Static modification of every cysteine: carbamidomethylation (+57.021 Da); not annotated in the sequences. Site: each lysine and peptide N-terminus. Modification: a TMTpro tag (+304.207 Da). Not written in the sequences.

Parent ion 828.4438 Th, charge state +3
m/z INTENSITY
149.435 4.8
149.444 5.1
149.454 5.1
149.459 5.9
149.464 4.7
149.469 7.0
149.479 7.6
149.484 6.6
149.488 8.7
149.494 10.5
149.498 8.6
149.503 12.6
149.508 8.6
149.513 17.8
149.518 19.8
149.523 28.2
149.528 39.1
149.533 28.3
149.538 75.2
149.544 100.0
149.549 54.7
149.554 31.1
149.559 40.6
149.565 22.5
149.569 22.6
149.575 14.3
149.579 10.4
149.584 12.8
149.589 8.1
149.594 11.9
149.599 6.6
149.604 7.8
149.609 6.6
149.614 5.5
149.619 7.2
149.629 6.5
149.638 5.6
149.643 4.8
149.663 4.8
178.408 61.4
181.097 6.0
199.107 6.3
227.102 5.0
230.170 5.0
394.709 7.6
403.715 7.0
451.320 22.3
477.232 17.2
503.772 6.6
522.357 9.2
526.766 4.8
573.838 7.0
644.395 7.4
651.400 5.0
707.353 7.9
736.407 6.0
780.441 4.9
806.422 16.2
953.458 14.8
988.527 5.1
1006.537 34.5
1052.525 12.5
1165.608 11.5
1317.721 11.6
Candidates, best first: not identified
Neutral mass: 2482.310 Da

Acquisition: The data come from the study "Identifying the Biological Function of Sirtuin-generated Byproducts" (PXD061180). The sample is from Homo sapiens. The sample: strain: HCT116; material: cell lysate; extract: soluble fraction after 48-58 °C heat gradient; multiplexed treatments: water control, O-acetyl-ADP-ribose, ADP-ribose, nicotinamide, NAD, AMP (1 mM each). Protein cleavage by trypsin. These are HCD spectra acquired on Orbitrap Fusion Lumos.